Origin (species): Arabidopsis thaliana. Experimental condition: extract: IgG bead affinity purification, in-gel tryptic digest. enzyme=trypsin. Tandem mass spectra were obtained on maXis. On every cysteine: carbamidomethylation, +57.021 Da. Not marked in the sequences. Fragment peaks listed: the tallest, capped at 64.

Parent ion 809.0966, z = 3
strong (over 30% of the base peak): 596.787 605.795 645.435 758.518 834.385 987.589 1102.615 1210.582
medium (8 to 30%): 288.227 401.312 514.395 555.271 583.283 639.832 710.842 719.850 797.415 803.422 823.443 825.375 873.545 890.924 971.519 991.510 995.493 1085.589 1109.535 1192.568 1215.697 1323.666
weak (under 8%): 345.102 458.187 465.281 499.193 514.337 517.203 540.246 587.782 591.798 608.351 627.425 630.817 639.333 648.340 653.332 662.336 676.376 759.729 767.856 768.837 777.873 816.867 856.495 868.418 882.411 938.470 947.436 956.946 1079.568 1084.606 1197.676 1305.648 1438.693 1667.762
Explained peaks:
1210.582	y11
1323.666	y12 +L
1102.615	b10
1215.697	b11 +L
1192.568	y11-H2O
1305.648	y12-H2O
1084.606	b10-H2O
803.422	prec-NH3(3+)
Candidates, best first:
* LLAAVLWTAYLLADWTANYAVS 0.45
Neutral mass: 2424.268 Da